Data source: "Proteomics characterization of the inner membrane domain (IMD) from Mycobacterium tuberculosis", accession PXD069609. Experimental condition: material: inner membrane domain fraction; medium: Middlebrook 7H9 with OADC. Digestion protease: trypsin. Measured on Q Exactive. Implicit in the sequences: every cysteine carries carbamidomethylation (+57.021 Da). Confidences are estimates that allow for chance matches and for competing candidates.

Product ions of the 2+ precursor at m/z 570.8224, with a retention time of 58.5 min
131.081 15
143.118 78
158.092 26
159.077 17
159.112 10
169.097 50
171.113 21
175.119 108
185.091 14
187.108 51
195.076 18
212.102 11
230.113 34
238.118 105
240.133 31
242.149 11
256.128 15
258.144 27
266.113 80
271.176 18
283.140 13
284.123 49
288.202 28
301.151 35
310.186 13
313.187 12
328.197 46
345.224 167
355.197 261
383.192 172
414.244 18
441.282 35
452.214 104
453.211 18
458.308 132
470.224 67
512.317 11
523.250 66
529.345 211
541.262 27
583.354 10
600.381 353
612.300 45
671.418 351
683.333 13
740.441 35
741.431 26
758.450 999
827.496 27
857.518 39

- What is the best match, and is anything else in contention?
  [Gln->pyro-Glu]-QTAVSAAALGLR [99%]

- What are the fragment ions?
  y(1) +R at 175.119, y(2) +L at 288.202, y(3) +G at 345.224, y(4) +L at 458.308, y(5) +A at 529.345, y(6) +A at 600.381, y(7) +A at 671.418, y(8) +S at 758.450, y(9) +V at 857.518, b(3) +[Gln->pyro-Glu]-QTA at 284.123, b(4) +V at 383.192, b(5) +S at 470.224, b(6) +A at 541.262, b(7) +A at 612.300, b(8) +A at 683.333, y(1)-NH3 at 158.092, y(2)-NH3 at 271.176, y(3)-NH3 at 328.197, y(4)-NH3 at 441.282, y(5)-NH3 at 512.317, y(6)-NH3 at 583.354, y(8)-H2O at 740.441, b(2)-H2O at 195.076, b(3)-H2O at 266.113, b(5)-H2O at 452.214, b(6)-H2O at 523.250, a(2) at 185.091, a(3) at 256.128, a(4) at 355.197, internal SA-CO at 131.081, internal AV-CO at 143.118, internal SA at 159.077, internal VS-CO at 159.112, internal VS-H2O at 169.097, internal AV at 171.113, internal VS at 187.108, internal SAA-H2O at 212.102, internal SAA at 230.113, internal AVS-H2O at 240.133, internal ALG at 242.149, internal AVS at 258.144, internal SAAA at 301.151, internal AALG at 313.187, b(5)-H2O isotope at 453.211

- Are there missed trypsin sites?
  Missed sites: 0.

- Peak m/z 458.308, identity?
  m/z 458.308 corresponds to y(4), i.e. the last 4 residues (LGLR), charge 1+.

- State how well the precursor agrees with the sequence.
  The calculated m/z equals 570.8222; accordingly, the error equals +0.3 ppm.

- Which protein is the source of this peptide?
  10 kDa iron regulated protein Irp10 (IrpA, L7N4H1), residues 38 to 49.